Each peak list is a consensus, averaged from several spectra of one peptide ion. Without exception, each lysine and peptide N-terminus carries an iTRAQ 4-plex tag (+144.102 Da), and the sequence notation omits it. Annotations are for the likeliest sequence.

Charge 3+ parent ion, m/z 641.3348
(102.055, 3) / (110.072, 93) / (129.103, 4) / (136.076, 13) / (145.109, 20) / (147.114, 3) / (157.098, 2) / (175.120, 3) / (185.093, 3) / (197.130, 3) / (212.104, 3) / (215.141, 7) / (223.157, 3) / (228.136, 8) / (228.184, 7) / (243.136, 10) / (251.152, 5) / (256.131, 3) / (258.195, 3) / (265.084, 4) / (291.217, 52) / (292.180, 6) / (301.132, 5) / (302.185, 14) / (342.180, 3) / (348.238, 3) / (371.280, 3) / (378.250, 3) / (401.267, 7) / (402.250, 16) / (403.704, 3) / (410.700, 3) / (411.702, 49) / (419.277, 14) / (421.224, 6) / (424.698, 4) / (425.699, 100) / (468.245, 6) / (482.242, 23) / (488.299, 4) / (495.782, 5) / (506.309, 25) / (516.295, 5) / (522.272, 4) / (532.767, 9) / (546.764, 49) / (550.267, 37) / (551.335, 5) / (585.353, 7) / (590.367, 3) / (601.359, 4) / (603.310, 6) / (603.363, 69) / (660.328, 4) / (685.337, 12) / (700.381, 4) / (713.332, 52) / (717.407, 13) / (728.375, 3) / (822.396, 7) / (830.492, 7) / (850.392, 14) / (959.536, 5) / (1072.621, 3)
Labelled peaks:
y1	291.22
y2	419.28
y3	506.31
y4	603.36
y4++	302.19
y5	717.41
y6	830.49
y7	959.54
y8	1072.62
b1	292.18
b2	421.22
b3	550.27
b4	713.33
b5	850.39
b5++	425.70
b6++	482.24
b7++	546.76
b8++	603.31
b9++	660.33
y2-H2O	401.27
y2-NH3	402.25
y3-H2O	488.30
y4-H2O	585.35
y5-NH3	700.38
a3	522.27
a4	685.34
a5	822.40
PS-CO internal	157.10
PS internal	185.09
NP internal	212.10
LE-CO internal	215.14
HL-CO internal	223.16
LN internal	228.14
LE internal	243.14
HL internal	251.15
YH internal	301.13
immonium E	102.06
immonium H	110.07
immonium Y	136.08
tag ion	145.11
Candidate peptides:
#1 FEEYHLELNPSQK	0.99
Modifications: only the fixed ones
Formula: C82[13C]6H132N20[15N]2O26
Monoisotopic mass: 1920.9825 Da
Intensity explained: 84%

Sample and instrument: The sample material stems from Plasmodium falciparum. Fragmentation was done with HCD.